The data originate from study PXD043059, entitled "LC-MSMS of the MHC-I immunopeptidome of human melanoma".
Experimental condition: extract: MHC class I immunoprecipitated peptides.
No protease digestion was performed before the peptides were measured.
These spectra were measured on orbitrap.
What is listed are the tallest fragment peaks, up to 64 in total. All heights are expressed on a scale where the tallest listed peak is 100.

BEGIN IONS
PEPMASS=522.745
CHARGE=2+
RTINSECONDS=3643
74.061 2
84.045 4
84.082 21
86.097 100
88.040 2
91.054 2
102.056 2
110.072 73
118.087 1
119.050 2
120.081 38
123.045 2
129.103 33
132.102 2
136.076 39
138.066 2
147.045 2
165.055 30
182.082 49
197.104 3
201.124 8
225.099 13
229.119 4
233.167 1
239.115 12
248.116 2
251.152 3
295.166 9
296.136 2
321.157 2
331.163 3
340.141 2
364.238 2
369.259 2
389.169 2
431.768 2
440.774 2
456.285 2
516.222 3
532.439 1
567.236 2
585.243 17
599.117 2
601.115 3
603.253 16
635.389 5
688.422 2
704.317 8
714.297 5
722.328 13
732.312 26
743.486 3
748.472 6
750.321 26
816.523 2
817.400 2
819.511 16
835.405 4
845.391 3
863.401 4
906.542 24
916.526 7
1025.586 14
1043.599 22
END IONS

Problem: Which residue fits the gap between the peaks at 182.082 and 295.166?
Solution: gap=113.084; residue=leucine or isoleucine (L/I); residue mass=113.084

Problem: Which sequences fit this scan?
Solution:
* HTYGGSFLY [99%]

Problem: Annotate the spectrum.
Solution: 74.06 is imm T; 86.10 is imm L/I; 110.07 is imm H; 120.08 is imm F; 136.08 is imm Y; 182.08 is y1; 239.12 is b2; 295.17 is y2; 516.22 is b5; 585.24 is b6-H2O; 603.25 is b6; 722.33 is a7; 732.31 is b7-H2O; 750.32 is b7; 845.39 is b8-H2O; 863.40 is b8

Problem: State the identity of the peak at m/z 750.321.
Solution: The ion b7 accounts for m/z 750.321: the first 7 residues (HTYGGSF), charge 1+.

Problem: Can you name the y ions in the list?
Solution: y1 and y2.

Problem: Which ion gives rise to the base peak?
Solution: At m/z 86.097: imm L/I, corresponding to the immonium ion of leucine or isoleucine.